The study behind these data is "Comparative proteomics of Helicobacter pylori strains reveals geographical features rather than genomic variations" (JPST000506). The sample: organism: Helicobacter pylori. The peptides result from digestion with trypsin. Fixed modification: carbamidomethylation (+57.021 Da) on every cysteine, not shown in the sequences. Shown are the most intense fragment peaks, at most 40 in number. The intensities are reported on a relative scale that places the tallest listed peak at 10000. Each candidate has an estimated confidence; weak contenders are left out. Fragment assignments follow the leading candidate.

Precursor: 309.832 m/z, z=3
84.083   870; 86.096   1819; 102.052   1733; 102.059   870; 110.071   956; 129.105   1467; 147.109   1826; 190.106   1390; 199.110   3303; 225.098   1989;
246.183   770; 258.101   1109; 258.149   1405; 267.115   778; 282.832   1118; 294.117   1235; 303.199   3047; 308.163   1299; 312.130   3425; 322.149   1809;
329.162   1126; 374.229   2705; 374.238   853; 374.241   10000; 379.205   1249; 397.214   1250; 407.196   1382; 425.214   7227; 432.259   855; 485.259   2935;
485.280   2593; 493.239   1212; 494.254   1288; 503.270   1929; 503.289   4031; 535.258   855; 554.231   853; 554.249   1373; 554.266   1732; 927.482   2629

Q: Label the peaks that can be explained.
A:
y2 +VK	246.18
y3 +G	303.20
y4 +A	374.24
y5 +E	503.29
b2 +HS	225.10
b3 +S	312.13
b4 +I	425.21
b5 +E	554.25
y5-H2O	485.28
b3-H2O	294.12
b4-H2O	407.20
p	927.48
immonium L/I	86.10
immonium H	110.07

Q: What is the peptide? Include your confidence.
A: {"HSSIEAGVK": "99%"}

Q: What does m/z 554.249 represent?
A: m/z 554.249 is assigned as b5, that is, the first 5 residues (HSSIE), charge 1+.

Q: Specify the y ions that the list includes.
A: y2, y3, y4 and y5.

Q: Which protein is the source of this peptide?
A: Outer membrane protein (EGW01_06945, A0A2A6SR89, Helicobacter pylori), residues 201 to 209; number of other genes with the same peptide: 37.